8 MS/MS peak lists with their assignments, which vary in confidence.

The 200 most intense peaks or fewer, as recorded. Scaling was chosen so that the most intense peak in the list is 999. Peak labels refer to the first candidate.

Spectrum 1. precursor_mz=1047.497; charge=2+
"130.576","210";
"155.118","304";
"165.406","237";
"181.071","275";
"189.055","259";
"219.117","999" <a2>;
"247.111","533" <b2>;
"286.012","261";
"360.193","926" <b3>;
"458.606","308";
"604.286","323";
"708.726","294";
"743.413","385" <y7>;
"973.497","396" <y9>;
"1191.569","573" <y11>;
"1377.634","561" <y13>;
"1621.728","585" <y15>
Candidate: M[+15.9949]VILDEADSMTEGAQQALR (probable)

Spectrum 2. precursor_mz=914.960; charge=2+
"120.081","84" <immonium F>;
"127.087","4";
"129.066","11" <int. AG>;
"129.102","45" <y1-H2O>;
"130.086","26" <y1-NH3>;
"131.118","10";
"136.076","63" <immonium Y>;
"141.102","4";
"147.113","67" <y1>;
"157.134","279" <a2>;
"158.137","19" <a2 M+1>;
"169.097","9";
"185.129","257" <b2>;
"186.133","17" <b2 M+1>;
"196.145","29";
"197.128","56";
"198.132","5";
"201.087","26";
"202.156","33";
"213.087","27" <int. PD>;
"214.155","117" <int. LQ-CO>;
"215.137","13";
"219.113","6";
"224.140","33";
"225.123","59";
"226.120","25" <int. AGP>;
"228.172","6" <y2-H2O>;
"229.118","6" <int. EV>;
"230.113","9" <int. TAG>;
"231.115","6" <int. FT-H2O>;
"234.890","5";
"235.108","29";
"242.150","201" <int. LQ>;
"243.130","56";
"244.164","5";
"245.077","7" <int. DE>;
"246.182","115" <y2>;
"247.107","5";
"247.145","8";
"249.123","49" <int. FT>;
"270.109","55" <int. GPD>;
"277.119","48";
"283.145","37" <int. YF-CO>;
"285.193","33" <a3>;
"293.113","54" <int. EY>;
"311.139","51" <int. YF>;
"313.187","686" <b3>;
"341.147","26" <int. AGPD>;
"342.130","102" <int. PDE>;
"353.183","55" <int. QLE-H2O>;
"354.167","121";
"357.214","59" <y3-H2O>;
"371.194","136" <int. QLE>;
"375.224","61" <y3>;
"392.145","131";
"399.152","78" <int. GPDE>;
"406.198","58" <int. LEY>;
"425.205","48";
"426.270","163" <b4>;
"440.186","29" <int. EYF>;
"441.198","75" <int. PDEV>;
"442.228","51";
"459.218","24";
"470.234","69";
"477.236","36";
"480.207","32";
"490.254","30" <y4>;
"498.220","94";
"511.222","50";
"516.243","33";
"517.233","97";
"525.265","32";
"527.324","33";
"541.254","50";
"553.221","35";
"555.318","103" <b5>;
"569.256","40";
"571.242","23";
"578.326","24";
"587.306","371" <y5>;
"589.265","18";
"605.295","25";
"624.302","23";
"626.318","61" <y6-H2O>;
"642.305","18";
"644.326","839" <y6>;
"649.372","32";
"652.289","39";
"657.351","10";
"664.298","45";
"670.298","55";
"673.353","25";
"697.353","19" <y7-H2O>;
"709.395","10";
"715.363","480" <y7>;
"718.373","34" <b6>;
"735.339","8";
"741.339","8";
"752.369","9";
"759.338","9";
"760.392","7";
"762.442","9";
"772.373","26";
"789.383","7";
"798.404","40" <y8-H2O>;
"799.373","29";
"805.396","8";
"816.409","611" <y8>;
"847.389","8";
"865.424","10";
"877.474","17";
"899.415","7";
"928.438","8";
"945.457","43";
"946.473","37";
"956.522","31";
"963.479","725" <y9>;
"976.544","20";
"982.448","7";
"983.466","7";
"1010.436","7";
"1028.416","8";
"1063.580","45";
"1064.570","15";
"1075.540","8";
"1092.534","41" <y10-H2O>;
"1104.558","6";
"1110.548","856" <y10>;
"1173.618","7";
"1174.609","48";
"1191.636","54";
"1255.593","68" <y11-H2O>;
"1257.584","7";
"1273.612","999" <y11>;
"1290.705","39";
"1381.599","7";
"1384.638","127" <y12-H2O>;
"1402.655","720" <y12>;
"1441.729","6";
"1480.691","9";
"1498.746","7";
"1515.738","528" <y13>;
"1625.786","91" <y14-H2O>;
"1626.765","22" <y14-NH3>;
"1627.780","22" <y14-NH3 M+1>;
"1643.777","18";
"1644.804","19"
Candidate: ALQLEYFFTAGPDEVK via the M+1 peak (probable)

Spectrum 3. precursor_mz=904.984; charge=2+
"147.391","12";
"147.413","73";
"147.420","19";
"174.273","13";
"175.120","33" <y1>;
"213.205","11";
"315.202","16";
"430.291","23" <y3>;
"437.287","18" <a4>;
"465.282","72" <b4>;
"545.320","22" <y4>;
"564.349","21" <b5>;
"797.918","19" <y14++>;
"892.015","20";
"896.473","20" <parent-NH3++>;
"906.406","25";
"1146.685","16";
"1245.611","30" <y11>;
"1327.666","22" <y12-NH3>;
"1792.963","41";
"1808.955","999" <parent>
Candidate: TLLHVAVSDVNDDVRR (probable)

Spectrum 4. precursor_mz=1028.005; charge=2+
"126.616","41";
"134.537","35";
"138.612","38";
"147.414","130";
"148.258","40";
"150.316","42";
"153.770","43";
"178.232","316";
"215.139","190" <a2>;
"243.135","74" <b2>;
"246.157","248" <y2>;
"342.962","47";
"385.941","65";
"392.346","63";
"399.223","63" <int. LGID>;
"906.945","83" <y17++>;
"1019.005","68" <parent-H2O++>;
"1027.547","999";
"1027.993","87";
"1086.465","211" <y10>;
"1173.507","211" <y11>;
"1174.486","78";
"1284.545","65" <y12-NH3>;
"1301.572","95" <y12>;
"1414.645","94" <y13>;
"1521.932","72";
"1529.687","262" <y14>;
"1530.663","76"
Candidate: EILGIDIQSGEHSSVEDAR (probable)

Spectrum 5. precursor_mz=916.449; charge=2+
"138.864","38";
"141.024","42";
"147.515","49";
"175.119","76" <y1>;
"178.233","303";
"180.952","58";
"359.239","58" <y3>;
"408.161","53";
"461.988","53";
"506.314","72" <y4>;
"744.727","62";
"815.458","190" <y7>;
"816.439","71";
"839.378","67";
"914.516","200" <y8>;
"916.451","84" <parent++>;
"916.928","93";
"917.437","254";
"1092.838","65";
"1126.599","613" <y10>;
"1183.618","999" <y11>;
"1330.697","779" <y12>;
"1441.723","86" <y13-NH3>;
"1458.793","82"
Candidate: GVGC[+57.0215]QFGPDVTHAFLAR (confident)

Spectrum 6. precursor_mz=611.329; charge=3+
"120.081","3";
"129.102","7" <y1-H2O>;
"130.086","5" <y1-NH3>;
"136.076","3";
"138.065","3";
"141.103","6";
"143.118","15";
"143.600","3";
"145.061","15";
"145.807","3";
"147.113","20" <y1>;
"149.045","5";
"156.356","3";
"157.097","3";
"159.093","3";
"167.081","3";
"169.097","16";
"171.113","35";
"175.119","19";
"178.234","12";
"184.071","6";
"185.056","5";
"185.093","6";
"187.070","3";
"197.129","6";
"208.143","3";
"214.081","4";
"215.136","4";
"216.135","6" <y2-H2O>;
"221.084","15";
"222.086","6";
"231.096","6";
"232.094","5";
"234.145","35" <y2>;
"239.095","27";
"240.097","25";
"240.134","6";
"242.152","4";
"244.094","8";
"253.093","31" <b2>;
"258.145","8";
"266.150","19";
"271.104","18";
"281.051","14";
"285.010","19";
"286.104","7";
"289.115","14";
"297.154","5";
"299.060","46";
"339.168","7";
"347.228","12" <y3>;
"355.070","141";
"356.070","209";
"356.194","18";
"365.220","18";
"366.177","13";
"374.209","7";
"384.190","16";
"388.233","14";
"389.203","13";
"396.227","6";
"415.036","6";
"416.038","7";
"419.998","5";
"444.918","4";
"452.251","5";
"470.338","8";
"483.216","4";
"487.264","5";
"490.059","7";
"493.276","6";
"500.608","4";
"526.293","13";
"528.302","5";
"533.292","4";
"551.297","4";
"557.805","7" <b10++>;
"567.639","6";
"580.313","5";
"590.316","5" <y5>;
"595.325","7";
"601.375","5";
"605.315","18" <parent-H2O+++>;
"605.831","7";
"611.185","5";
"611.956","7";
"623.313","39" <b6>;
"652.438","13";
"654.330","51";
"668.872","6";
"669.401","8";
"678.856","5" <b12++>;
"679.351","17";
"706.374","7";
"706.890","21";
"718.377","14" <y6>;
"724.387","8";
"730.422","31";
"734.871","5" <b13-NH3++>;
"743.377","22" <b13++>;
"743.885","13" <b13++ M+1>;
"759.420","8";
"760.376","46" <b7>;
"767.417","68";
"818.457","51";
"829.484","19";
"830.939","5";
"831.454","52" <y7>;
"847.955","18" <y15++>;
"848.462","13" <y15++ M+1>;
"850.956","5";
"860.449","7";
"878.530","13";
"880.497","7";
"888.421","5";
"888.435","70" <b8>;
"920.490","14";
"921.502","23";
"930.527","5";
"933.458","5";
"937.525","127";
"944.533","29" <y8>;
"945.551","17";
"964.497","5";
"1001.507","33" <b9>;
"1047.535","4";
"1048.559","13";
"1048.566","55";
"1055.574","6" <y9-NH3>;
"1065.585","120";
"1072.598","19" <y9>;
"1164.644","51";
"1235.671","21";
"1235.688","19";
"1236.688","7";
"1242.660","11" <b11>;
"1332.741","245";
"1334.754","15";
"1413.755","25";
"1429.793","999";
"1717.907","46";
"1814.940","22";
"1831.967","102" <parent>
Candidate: HDGVTLHQLLQNEISK (probable)

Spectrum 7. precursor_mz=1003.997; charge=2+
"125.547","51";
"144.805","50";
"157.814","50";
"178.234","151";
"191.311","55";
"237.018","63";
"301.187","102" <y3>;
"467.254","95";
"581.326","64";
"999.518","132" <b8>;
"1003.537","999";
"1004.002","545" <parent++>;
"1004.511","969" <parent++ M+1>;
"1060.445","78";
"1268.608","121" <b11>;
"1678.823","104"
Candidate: FGRPWQLNPGDGAFYGPK (possible)

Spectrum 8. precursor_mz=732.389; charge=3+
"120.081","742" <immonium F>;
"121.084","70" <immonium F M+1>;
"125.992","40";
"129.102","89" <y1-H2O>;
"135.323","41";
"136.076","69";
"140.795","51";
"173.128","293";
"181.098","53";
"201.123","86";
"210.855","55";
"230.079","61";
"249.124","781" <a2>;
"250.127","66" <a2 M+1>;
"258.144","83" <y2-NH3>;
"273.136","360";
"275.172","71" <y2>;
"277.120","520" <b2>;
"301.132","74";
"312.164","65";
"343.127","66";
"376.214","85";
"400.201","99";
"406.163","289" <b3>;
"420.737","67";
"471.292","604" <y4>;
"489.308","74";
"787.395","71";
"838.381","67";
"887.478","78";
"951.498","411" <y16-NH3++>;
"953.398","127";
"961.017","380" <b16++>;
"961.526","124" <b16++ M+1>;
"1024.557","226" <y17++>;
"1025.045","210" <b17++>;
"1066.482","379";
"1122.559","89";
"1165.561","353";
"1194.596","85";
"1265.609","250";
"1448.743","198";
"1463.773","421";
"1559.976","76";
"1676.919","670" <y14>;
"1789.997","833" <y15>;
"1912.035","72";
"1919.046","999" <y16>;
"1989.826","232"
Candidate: FEELNMDLFRSTLKPVQK (probable)

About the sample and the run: Species listed for the study: Spodoptera frugiperda and Trichoplusia ni. Proteolytic enzyme: trypsin. Fragment peaks have been charge-reduced to 1+ wherever their charge could be determined.